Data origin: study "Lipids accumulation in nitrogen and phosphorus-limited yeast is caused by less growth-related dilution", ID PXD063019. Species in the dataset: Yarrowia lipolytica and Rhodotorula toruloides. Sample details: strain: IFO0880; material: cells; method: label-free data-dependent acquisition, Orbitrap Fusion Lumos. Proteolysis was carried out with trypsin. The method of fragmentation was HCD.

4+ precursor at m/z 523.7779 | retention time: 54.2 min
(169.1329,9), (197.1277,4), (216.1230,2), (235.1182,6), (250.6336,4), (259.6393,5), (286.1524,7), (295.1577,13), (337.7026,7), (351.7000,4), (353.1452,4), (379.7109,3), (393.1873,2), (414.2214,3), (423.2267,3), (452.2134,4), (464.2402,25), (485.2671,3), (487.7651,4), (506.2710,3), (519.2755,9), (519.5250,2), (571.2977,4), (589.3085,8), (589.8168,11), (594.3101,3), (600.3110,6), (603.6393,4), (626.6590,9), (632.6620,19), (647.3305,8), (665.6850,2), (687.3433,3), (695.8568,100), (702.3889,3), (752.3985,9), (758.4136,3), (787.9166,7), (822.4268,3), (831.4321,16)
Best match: PVPHSAIPDNYREILQSR 99%
Theoretical neutral mass: 2091.0861 Da; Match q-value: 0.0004; From protein: FGENESH: predicted gene_3.195 protein (FGENESH: predicted gene_3.195, A0A0K3CAJ1); Residues: 2-19; Residues whose order the peaks leave open: N10-R18
Identified fragments: 169.1329 a2+, 197.1277 b2+, 216.1230 b4++, 235.1182 internal-PH, 250.6336 b5-H2O++, 259.6393 b5++, 286.1524 b6-H2O++, 295.1577 b6++, 351.7000 b7++, 393.1873 internal-PHSA, 464.2402 y11+++, 506.2710 internal-PHSAI, 519.2755 precursor-H2O++++, 519.5250 precursor-NH3++++, 571.2977 b6-H2O+, 589.3085 b6+, 589.8168 y9++, 600.3110 y15+++, 632.6620 y16+++, 647.3305 y10++, 665.6850 y17+++, 687.3433 y11-NH3++, 695.8568 y11++, 702.3889 b7+, 752.3985 y12++, 787.9166 y13++, 822.4268 y14-H2O++, 831.4321 y14++